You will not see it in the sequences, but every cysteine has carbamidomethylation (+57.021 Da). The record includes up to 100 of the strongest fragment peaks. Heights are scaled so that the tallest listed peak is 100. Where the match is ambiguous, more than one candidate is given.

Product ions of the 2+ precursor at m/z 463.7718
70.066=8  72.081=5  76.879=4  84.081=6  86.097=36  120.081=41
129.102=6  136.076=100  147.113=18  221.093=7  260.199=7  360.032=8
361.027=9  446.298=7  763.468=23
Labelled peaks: {"147.113": "y1", "260.199": "y2", "446.298": "y4", "763.468": "y7", "221.093": "b2", "129.102": "y1-18", "72.081": "Imm-V", "84.081": "Imm-K-17", "86.097": "Imm-L/I", "120.081": "Imm-F", "136.076": "Imm-Y"}
Candidates, best first:
1. YGFLSVIK: 0.99
PTMs: none | Formula: C46H71N9O11 | Calculated mass: 925.5273 Da | Precursor mass error: +1.9 ppm | Cleavages seen: 5 of 7 | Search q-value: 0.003 | Order not shown by the fragments: F3-L4, S5-V6

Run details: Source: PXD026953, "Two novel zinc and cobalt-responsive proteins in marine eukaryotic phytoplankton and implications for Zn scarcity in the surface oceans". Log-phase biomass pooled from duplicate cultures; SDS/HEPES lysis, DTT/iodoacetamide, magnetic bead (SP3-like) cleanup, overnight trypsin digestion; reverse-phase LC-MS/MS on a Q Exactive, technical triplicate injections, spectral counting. Digestion: trypsin. Spectra from Q Exactive.